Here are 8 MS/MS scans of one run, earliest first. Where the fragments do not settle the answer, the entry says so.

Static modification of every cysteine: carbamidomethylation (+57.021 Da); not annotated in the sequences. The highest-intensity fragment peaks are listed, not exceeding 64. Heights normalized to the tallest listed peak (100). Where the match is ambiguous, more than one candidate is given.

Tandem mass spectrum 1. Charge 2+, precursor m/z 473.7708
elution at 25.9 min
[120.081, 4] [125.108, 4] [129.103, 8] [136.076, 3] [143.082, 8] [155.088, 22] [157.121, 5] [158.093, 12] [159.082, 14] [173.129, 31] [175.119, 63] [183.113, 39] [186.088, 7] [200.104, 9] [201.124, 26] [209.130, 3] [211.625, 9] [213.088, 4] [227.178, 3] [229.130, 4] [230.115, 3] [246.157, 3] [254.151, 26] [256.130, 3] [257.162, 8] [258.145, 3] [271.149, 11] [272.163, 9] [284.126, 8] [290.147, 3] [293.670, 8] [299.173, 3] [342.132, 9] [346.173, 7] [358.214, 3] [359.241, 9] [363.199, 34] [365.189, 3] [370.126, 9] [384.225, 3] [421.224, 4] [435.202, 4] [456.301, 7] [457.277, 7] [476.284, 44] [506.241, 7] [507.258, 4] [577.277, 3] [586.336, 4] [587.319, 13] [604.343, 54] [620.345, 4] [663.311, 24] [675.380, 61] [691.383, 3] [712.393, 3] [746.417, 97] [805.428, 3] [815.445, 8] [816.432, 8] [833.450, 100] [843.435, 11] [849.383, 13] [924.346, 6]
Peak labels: y1 +R at 175.119; y3 +ST at 363.199; y4 +I at 476.284; y5 +Q at 604.343; y6 +A at 675.380; y7 +A at 746.417; y8 +S at 833.450; b2 +LS at 201.124; b3 +A at 272.163; y1-NH3 at 158.093; y3-NH3 at 346.173; y5-H2O at 586.336; y5-NH3 at 587.319; y5-H2O(2+) at 293.670; y8-H2O at 815.445; b2-H2O at 183.113; b3-H2O at 254.151; a2 at 173.129; int AA at 143.082; int AQ at 200.104; int SAA at 230.115; int AAQI at 384.225
Peptide: LSAAQISTR [confident, 99%]
Mods: none
Intensity explained: 71%
Backbone bonds with an ion: 7 of 8
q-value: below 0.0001

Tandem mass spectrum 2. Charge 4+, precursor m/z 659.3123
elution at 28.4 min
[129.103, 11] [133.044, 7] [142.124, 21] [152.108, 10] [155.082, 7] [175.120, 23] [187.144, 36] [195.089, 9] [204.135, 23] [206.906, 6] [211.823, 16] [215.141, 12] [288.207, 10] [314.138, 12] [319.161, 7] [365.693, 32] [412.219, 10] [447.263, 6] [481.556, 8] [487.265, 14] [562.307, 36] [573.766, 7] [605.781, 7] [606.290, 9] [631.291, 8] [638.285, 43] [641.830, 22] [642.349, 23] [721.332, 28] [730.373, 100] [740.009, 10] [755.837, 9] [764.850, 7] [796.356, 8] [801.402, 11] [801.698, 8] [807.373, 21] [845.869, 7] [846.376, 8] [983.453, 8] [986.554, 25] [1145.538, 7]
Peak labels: y2 +GK at 204.135; y3 +D at 319.161; y4 +K at 447.263; y7 +PGE at 730.373; y7(2+) at 365.693; y8 +A at 801.402; y11 +PSC at 1145.538; y18(2+) at 983.453; y22(3+) at 807.373; y22(4+) at 605.781; b2 +LT at 215.141; y1-H2O at 129.103; a2 at 187.144; int PGEK at 412.219; Imm-C(cam) at 133.044
Peptide: LTPGYHGFHVHENPSCAPGEKDGK [probable, 90%]
Mods: only the fixed ones
Intensity explained: 43%
Backbone bonds with an ion: 8 of 23
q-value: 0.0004

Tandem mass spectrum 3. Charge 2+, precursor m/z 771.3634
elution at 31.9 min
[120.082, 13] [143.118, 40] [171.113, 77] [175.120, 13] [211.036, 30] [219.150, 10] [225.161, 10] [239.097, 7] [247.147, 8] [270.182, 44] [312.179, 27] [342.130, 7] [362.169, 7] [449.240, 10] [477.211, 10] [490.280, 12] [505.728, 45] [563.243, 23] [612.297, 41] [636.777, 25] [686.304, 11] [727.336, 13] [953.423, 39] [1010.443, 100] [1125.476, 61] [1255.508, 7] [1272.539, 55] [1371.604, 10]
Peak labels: y1 +R at 175.120; y2 +H at 312.179; y3 +H at 449.240; y4 +Y at 612.297; y5 +D at 727.336; y7 +PE at 953.423; y7(2+) at 477.211; y8 +G at 1010.443; y8(2+) at 505.728; y9 +D at 1125.476; y9(2+) at 563.243; y10 +F at 1272.539; y10(2+) at 636.777; y11 +V at 1371.604; y11(2+) at 686.304; b2 +AV at 171.113; b3 +V at 270.182; y10-NH3 at 1255.508; a2 at 143.118; int VF-CO at 219.150; int VF at 247.147; int PED at 342.130; Imm-F at 120.082
Peptide: AVVFDGPEDYHHR [confident, 99%]
Mods: none
Intensity explained: 91%
Backbone bonds with an ion: 10 of 12
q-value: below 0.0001

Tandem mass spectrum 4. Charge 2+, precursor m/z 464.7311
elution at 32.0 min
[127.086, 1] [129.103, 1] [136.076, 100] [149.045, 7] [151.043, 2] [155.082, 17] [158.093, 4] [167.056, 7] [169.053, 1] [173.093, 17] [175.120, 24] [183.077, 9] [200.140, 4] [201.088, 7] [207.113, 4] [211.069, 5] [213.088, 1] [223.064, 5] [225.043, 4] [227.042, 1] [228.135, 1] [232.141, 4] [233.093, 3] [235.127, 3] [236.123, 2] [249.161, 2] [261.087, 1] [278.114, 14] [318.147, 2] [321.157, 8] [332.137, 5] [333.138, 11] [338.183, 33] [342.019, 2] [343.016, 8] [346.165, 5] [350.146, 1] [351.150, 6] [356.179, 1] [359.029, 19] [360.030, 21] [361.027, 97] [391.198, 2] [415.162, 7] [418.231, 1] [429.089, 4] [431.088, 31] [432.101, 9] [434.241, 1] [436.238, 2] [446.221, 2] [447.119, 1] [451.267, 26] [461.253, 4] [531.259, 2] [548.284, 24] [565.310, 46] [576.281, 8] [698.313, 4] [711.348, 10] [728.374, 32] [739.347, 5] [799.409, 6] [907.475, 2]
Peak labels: y1 +R at 175.120; y2 +Y at 338.183; y3 +L at 451.267; y4 +N at 565.310; y5 +Y at 728.374; y6 +A at 799.409; b2 +EA at 201.088; y1-NH3 at 158.093; y2-NH3 at 321.157; y3-NH3 at 434.241; y4-NH3 at 548.284; y5-NH3 at 711.348; y5-NH3(2+) at 356.179; b2-H2O at 183.077; a2 at 173.093; int NL-CO at 200.140; int NL at 228.135; int YN at 278.114; int YNL at 391.198; Imm-Y at 136.076
Peptide: EAYNLYR [confident, 99%]
Mods: none
Intensity explained: 53%
Backbone bonds with an ion: 6 of 6
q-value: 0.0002

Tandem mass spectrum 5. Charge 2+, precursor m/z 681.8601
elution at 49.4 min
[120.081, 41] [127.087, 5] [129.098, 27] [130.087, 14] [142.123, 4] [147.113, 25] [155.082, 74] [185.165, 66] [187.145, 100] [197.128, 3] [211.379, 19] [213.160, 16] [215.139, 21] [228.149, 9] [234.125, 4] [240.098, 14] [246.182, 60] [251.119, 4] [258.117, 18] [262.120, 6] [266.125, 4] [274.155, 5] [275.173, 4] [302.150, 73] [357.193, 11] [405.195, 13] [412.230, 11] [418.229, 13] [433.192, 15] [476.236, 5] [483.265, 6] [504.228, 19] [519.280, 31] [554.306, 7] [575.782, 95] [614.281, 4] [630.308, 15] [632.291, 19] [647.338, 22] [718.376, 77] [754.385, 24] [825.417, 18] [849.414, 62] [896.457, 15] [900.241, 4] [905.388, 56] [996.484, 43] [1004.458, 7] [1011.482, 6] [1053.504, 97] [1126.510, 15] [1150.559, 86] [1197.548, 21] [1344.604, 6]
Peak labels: y1 +K at 147.113; y2 +V at 246.182; y4 +GD at 418.229; y5 +T at 519.280; y6 +Q at 647.338; y7 +A at 718.376; y8 +M at 849.414; y9 +F at 996.484; y10 +G at 1053.504; y11 +P at 1150.559; y11(2+) at 575.782; b2 +VI at 213.160; y1-NH3 at 130.087; y6-NH3 at 630.308; a2 at 185.165; int PG-CO at 127.087; int PG at 155.082; int PGF at 302.150; int PGFM at 433.192; int PGFMA at 504.228; int PGFMAQ at 632.291; Imm-F at 120.081
Peptide: VIPGFMAQTGDVK [confident, 99%]
Mods: none
Intensity explained: 67%
Backbone bonds with an ion: 10 of 12
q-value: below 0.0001

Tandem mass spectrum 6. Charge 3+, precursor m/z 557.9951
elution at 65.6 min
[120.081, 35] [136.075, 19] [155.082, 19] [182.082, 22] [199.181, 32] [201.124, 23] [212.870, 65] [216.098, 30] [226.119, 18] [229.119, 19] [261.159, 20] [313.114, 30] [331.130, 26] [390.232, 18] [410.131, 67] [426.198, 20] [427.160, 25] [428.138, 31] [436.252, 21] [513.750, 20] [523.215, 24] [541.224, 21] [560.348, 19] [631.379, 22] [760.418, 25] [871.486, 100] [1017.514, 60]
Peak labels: y3 +KDK at 390.232; y8 at 871.486; y8(2+) at 436.252; a2 at 199.181; Imm-F at 120.081
Peptide: LLFLTNVPGVLDKDK [possible, 60%]

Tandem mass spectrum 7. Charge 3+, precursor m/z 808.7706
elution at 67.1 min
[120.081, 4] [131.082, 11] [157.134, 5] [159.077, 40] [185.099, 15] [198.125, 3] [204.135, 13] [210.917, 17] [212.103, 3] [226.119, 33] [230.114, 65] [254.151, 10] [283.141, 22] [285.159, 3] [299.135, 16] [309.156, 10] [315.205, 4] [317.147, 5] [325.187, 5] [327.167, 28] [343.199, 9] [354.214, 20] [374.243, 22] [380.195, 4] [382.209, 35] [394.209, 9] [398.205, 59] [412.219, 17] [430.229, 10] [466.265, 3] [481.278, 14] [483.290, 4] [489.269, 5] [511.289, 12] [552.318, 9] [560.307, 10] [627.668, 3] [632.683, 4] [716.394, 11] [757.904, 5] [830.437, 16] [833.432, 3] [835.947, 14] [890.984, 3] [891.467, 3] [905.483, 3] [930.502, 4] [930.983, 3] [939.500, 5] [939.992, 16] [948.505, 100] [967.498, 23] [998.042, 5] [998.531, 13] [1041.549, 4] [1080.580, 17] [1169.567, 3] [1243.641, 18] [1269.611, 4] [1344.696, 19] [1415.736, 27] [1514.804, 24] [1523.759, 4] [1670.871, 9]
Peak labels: y2 +GK at 204.135; y4 +GL at 374.243; y5 +D at 489.269; y6 +A at 560.307; y8 +GV at 716.394; y9 +N at 830.437; y10 +H at 967.498; y11 +I at 1080.580; y12 +Y at 1243.641; y14 +AT at 1415.736; y15 +V at 1514.804; y15(2+) at 757.904; y17 +GV at 1670.871; y17(2+) at 835.947; y19(2+) +PQ at 948.505; y20(2+) +V at 998.042; y21(2+) +S at 1041.549; b2 +SA at 159.077; b3 +A at 230.114; b4 +L at 343.199; b5 +S at 430.229; y18-H2O(2+) at 890.984; y18-NH3(2+) at 891.467; y19-H2O(2+) at 939.500; y19-NH3(2+) at 939.992; b3-H2O at 212.103; b4-H2O at 325.187; b5-H2O at 412.219; b6-H2O at 511.289; a2 at 131.082; a4 at 315.205; int PQ-CO at 198.125; int PQ at 226.119; int PQG at 283.141; int VPQG at 382.209; int PQGVV at 481.278; int PQGVVA at 552.318
Peptide: SAALSVPQGVVATYIHNGVADGLGK [confident, 99%]
Mods: none
Intensity explained: 70%
Backbone bonds with an ion: 17 of 24
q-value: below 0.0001

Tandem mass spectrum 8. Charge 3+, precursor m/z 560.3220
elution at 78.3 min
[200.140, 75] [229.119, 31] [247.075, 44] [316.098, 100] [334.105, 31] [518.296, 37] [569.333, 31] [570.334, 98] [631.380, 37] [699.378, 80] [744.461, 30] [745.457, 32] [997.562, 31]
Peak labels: y5 at 570.334; y6 +E at 699.378; y9 +GQI at 997.562; b5 at 569.333; a2 at 200.140; int VE at 229.119
Peptide: NLVELIGQIEQVAPR [probable, 90%]
Mods: none
Intensity explained: 53%
Backbone bonds with an ion: 4 of 14
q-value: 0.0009

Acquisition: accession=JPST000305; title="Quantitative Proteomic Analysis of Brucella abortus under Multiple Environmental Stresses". Source organism: Brucella abortus. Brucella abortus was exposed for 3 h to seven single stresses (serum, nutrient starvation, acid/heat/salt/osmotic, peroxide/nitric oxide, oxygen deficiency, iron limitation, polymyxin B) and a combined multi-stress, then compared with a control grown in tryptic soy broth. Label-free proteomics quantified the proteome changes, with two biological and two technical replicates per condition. Conditions of this sample: strain: 104-M; material: cells. Cleavage enzyme: trypsin. The peptides were measured on Q Exactive.